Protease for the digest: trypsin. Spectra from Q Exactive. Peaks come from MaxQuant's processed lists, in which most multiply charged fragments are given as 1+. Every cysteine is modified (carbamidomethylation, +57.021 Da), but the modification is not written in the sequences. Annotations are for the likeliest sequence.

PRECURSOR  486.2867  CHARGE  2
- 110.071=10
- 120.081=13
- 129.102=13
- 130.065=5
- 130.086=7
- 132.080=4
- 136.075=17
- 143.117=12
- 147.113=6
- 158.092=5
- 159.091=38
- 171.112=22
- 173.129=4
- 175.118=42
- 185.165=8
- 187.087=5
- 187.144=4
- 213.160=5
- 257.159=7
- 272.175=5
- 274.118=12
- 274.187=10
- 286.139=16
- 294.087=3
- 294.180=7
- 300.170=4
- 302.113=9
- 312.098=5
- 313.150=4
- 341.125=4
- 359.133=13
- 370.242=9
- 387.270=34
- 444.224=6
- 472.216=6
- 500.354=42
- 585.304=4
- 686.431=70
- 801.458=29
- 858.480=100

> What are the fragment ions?
y1 = 175.118; y2 = 274.187; y3 = 387.270; y4 = 500.354; y5 = 686.431; y6 = 801.458; y7 = 858.480; b2 = 171.112; b3 = 286.139; b4 = 472.216; b5 = 585.304; y1-NH3 = 158.092; y2-NH3 = 257.159; y3-NH3 = 370.242; a2 = 143.117; a4 = 444.224; internal LV-CO = 185.165; internal LV = 213.160; internal WI-CO = 272.175; internal DW-CO = 274.118; internal WI = 300.170; internal DW = 302.113; internal GDW = 359.133; immonium W = 159.091

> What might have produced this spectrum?
- IGDWILVR	almost certain

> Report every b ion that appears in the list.
b2, b3, b4 and b5.

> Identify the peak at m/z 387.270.
What appears at m/z 387.270 is y3, namely the last 3 residues (LVR), charge 1+.

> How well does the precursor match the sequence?
That is an error of -1.2 ppm, since the calculated m/z is 486.2873.